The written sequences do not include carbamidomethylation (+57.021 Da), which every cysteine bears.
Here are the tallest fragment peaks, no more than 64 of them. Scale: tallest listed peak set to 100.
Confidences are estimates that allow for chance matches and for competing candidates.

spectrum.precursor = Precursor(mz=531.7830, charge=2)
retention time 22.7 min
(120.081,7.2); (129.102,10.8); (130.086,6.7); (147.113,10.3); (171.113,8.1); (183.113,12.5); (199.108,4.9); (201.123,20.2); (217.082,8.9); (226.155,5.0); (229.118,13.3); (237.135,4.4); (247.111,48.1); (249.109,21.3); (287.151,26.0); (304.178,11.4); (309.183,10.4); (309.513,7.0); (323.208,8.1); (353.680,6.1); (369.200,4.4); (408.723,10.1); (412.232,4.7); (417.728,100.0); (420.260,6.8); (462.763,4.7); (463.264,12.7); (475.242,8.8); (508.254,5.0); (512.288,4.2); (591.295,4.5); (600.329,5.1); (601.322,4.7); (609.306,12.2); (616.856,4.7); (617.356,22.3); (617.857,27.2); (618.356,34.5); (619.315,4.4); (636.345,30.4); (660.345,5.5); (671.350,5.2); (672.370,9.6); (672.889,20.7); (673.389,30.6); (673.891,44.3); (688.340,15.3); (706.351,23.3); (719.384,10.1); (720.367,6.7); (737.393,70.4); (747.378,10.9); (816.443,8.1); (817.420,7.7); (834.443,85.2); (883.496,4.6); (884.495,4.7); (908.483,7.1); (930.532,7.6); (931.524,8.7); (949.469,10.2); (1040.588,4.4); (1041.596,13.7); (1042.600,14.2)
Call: LDPTGRFEK
Reliability: 99%
Mods: none; Formula: C47H75N13O15; Theoretical neutral mass: 1061.5506 Da; Explained intensity: 47%; Source protein: 2,4-dienoyl-CoA reductase [(3E)-enoyl-CoA-producing], mitochondrial (Decr1, Q9CQ62); Residues: 252-260; Neutral mass: 1061.551 Da
Explained peaks:
417.73,y(7)^2
834.44,y(7)
737.39,y(6)
636.35,y(5)
201.12,a(2)
688.34,PTGRFE internal
229.12,b(2)
304.18,RF internal
129.10,y(1)-18
147.11,y(1)
949.47,y(8)
408.72,y(7)-18^2
719.38,y(6)-18
475.24,y(8)^2
816.44,y(7)-18
171.11,PT-28 internal
817.42,y(7)-17
120.08,F immonium
130.09,y(1)-17
720.37,y(6)-17
199.11,PT internal
412.23,PTGR internal
619.32,y(5)-17
369.20,y(6)^2

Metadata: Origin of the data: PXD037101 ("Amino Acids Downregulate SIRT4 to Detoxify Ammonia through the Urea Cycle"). Sample species: Mus musculus. Digestion enzyme: trypsin. Data were collected with HCD fragmentation on Orbitrap Fusion Lumos.